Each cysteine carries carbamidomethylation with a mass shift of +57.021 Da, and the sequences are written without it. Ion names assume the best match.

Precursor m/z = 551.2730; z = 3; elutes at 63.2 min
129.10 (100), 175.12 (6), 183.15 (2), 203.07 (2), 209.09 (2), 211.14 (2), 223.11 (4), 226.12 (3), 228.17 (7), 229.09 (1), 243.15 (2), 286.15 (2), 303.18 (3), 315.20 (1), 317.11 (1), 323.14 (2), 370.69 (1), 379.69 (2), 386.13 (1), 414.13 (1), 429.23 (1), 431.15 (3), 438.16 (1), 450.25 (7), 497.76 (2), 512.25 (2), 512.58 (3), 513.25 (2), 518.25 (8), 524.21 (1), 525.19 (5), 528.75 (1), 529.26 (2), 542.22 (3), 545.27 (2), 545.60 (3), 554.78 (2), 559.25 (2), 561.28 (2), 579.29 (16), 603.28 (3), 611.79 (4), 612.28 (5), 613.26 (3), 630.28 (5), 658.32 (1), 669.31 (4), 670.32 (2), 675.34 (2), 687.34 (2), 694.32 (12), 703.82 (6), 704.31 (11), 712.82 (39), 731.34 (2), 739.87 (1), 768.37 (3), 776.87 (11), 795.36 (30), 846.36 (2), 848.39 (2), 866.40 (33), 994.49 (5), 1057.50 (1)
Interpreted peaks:
175.12  y1
303.18  y2
450.25  y3
579.29  y4
694.32  y5
795.36  y6
866.40  y7
994.49  y8
497.76  y8^2
554.78  y9^2
611.79  y10^2
669.31  y11^2
712.82  y12^2
776.87  y13^2
518.25  y13^3
228.17  b2
315.20  b3
658.32  b6
429.23  b8^2
286.15  y2-17
561.28  y4-18
848.39  y7-18
603.28  y10-17^2
703.82  y12-18^2
704.31  y12-17^2
211.14  b2-17
528.75  b10-17^2
545.27  precursor-18^3
545.60  precursor-17^3
203.07  internal SD
229.09  internal NN
243.15  internal NK
317.11  internal SDN
431.15  internal SDNN
529.26  b10-17^2 M+1
Candidate sequences:
- VKSDNNKATDEFQR, 99%
Calculated mass: 1650.7962 Da
Matched intensity: 59%
Bond coverage: 13 of 13
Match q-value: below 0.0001
From protein: Small ribosomal subunit protein bS6 (rpsF, P66595)
Protein positions: 65-78
Measured neutral mass: 1650.797 Da

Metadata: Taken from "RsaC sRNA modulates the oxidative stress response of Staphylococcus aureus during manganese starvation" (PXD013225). Sample: Staphylococcus aureus. The study examines how the atypical small RNA RsaC of Staphylococcus aureus controls the oxidative stress response, manganese import and nutritional immunity. Label-free proteomics compared cytoplasmic proteins of tested strains grown for 6 h in BHI or in manganese-depleted (chelex-treated) BHI with or without added MnCl2. Cytoplasmic protein extracts from cells grown 6 h, trypsin digestion, label-free spectral count nanoLC-MS/MS (TripleTOF 5600 or Q Exactive), in triplicate. Protein digestion was performed with trypsin.